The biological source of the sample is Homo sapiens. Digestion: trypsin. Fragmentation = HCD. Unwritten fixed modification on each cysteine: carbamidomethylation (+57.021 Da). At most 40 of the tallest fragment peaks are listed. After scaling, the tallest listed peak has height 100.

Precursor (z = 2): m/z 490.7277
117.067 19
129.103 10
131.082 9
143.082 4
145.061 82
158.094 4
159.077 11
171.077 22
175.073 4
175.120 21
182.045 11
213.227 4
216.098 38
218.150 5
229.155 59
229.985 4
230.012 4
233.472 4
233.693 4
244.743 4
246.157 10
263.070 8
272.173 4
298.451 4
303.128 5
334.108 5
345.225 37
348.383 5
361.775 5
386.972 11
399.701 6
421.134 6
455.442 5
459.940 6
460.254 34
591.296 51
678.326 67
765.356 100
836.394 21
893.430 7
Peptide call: SGASSMDVAR
Match probability: 99%
Modified residues: none
Elemental formula: C37H65N13O16S
Calculated monoisotopic mass: 979.4393 Da
Mass error: +1.6 ppm
Cleavages seen: 8 of 9
Species: Homo sapiens
Residues whose order the peaks leave open: S1-G2
What each peak is: y(1) 175.120, y(2) 246.157, y(3) 345.225, y(4) 460.254, y(5) 591.296, y(6) 678.326, y(7) 765.356, y(8) 836.394, b(2) 145.061, b(3) 216.098, b(4) 303.128, y(1)-NH3 158.094, a(2) 117.067, internal AS-CO 131.082, internal AS 159.077, internal SS 175.073, internal SMD 334.108